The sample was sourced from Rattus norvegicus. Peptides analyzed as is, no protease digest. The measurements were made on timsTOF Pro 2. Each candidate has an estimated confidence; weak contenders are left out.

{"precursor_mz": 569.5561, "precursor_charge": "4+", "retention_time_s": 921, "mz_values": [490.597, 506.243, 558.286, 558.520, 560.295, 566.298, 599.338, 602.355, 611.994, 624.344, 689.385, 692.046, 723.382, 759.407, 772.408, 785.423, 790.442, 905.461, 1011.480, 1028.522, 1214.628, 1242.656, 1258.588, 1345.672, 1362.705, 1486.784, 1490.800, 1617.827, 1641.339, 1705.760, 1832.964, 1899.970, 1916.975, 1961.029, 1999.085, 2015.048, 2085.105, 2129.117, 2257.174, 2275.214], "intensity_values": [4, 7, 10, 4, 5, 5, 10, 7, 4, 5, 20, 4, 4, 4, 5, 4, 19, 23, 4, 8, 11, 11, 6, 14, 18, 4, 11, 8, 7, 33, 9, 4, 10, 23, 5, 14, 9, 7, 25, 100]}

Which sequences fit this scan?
{"SNLKDNLKDTLKDTSSRVIQ": 0.99}

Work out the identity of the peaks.
506.243 b9-NH3 2+; 558.286 b5; 602.355 y5; 624.344 y11 2+; 689.385 y6; 692.046 y18 3+; 772.408 y7-H2O; 790.442 y7; 905.461 y8; 1011.480 b9-NH3; 1028.522 b9; 1242.656 b11; 1345.672 y12-NH3; 1362.705 y12; 1490.800 y13; 1832.964 y16; 1899.970 b17-NH3; 1916.975 b17; 1961.029 y17; 2129.117 b19; 2275.214 parent

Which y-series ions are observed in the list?
y5, y6, y7, y8, y11, y12, y13, y16, y17 and y18.

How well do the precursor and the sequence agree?
The m/z should be 569.5618 in theory, so the error is -9.9 ppm.

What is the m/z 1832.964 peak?
The peak at m/z 1832.964 comes from y16, that is, the last 16 residues (DNLKDTLKDTSSRVIQ), charge 1+.